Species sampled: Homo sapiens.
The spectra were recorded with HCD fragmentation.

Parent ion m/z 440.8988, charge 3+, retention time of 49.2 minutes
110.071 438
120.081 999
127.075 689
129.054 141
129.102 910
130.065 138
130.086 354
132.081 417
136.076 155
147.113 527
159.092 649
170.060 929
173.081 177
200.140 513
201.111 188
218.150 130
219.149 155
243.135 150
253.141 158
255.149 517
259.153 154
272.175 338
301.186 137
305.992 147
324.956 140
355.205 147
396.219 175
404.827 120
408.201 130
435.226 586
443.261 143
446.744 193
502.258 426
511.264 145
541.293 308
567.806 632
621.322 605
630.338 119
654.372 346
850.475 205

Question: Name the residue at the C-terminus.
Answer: K = lysine.

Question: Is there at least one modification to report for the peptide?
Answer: None to report.

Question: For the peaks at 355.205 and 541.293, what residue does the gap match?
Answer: gap=186.088; residue=tryptophan (W); residue mass=186.079

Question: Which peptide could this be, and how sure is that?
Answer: WLETHIWHAK (prob. 99%)

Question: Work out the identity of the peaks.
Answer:
- y1-H2O, 129.102
- immonium W, 159.092
- y9++, 567.806
- p-NH3+++, 435.226
- y1, 147.113
- y2-H2O, 200.140
- immonium H, 110.071
- y8-H2O++, 502.258
- y1-NH3, 130.086
- y5, 654.372
- a2, 272.175
- y4, 541.293
- y7++, 446.744
- y6++, 396.219
- y3, 355.205
- y8++, 511.264
- y2, 218.150

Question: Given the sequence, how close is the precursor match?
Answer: Expected m/z 440.8998; deviation -2.2 ppm.